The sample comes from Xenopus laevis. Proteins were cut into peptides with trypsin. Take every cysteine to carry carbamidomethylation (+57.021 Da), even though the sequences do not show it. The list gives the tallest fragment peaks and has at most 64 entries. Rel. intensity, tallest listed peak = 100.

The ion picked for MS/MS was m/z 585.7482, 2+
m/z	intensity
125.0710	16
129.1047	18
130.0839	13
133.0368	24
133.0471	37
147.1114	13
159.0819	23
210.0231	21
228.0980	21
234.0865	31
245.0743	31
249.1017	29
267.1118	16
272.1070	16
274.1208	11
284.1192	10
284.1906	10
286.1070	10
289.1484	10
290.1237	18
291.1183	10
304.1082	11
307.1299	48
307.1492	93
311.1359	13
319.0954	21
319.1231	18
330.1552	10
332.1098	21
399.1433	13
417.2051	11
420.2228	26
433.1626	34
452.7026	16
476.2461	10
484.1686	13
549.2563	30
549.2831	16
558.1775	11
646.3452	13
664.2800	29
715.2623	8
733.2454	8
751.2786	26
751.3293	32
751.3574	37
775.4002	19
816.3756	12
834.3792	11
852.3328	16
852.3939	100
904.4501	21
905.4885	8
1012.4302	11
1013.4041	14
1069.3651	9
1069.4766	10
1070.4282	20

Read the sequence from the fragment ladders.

Precursor m/z = 585.7482, charge = 2+, neutral mass = 1169.482 Da.

y series, C-terminal residue first, counted from water plus a proton (19.018):
y1 147.1114: +128.0936 = K
y2 307.1492: +160.0378 = C(+57.02)
y3 420.2228: +113.0736 = L/I
y4 549.2831: +129.0603 = E
y6 751.3293: +202.0462 = a gap that could be D + S
y7 852.3939: +101.0646 = T
y8 1012.4302: +160.0363 = C(+57.02)
End of the y ladder to MH+: 158.06 = a gap that could be A + S, or G + T

b ions: N-terminus first, starting mass one proton (1.007):
b2 159.0819: +158.0746 = a gap that could be A + S, or G + T
b3 319.0954: +160.0135 = C(+57.02)

Together the steps give (158.0746 Da)CT(202.0462 Da)ELCK, with each open stretch written as its mass. Any L could be I.

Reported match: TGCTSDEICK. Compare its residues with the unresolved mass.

TG weighs 158.069, for the gap of 158.0746.
SD weighs 202.059, for the gap of 202.0462.
Total: 1169.469 Da calculated, 1169.482 Da from the precursor.

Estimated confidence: 0.99
Labelled peaks: 129.1047 is y1-H2O; 130.0839 is y1-NH3; 133.0471 is imm C(cam); 147.1114 is y1; 159.0819 is b2; 290.1237 is y2-NH3; 291.1183 is a3; 307.1492 is y2; 319.0954 is b3; 332.1098 is internal-SDE; 420.2228 is y3; 433.1626 is internal-TSDE; 549.2831 is y4; 664.2800 is y5; 733.2454 is b7-H2O; 751.2786 is b7; 751.3293 is y6; 834.3792 is y7-H2O; 852.3939 is y7; 1012.4302 is y8; 1069.4766 is y9